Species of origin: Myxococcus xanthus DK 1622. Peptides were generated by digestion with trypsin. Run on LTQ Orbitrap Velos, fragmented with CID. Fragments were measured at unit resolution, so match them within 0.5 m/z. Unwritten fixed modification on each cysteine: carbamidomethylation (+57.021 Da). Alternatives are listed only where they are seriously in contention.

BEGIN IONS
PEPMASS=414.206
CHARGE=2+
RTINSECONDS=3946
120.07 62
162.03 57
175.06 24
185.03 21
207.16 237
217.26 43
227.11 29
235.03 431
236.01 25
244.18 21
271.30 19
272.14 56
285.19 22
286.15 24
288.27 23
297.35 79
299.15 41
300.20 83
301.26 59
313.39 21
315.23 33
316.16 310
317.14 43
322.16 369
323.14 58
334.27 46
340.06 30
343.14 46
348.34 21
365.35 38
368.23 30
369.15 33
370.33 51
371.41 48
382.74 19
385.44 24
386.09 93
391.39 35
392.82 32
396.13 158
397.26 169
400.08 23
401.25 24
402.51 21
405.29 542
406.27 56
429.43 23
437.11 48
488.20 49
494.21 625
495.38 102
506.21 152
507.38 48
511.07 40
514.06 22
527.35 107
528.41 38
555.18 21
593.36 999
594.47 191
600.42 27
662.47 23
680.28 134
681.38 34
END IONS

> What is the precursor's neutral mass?
826.397 Da; that is (m/z − 1.00728) times 2.

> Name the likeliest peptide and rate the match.
FSVGDFR
Match probability: 99%
Other contenders: none close

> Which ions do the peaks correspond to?
- y1, 175.06
- a2, 207.16
- b2, 235.03
- b3-H2O, 316.16
- y2, 322.16
- b3, 334.27
- precursor-H2O(2+), 405.29
- y3, 437.11
- b5-H2O, 488.20
- y4, 494.21
- y4 M+1, 495.38
- b5, 506.21
- b5 M+1, 507.38
- y5, 593.36
- y5 M+1, 594.47
- y6, 680.28
- y6 M+1, 681.38

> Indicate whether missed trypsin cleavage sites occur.
Zero.

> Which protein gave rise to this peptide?
NADH dehydrogenase I, L subunit (MXAN_1082, Q1DDD1), residues 95 to 101.

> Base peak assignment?
m/z 593.36 is y5: the last 5 residues (VGDFR), charge 1+.

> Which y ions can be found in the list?
y1, y2, y3, y4, y5 and y6.